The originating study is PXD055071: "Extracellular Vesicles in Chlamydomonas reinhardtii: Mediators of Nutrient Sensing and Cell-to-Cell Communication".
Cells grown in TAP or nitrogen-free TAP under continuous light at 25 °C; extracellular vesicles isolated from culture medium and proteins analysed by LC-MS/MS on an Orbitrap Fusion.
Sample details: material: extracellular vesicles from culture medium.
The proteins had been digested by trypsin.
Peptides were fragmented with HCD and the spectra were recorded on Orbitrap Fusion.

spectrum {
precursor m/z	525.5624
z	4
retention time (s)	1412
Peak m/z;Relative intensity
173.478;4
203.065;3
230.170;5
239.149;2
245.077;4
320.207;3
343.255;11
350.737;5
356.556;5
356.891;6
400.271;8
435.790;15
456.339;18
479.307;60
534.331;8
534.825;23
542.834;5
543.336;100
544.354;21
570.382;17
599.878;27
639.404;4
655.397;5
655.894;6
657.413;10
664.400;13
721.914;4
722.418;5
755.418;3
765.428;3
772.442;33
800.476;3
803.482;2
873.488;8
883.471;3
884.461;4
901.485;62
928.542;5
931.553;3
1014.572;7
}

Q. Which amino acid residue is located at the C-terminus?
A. K, that is, lysine.

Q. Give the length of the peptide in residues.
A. Peptide length = 15 residues.

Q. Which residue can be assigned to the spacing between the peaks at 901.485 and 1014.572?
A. The step is 113.087; leucine or isoleucine (L/I) has residue mass 113.084 and matches it.

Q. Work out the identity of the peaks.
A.
m/z 543.34: y8(2+)
m/z 901.49: b6
m/z 479.31: y7(2+)
m/z 772.44: b5
m/z 599.88: y9(2+)
m/z 534.83: y8-17(2+)
m/z 456.34: b2
m/z 570.38: b3
m/z 435.79: y6(2+)
m/z 664.40: y10(2+)
m/z 343.26: b1
m/z 657.41: b4
m/z 873.49: a6
m/z 400.27: y5(2+)
m/z 534.33: y8-18(2+)
m/z 1014.57: b7
m/z 655.89: y10-18(2+)+i
m/z 350.74: y4(2+)
m/z 655.40: y10-18(2+)
m/z 722.42: y11(2+)+i
m/z 230.17: whole tag
m/z 884.46: b6-17
m/z 721.91: y11(2+)
m/z 245.08: DE internal
m/z 639.40: b4-18
m/z 883.47: b6-18
m/z 765.43: y12(2+)
m/z 203.07: SD internal
m/z 755.42: b5-17

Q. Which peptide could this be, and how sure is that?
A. [TMT6plex]-LINSDEIQSAVRPAK[TMT6plex]
Certainty: confident, 99%

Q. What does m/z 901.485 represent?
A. Ion b6 is the peak at m/z 901.485: the first 6 residues (LINSDE), charge 1+.

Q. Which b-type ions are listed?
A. b1, b2, b3, b4, b5, b6 and b7.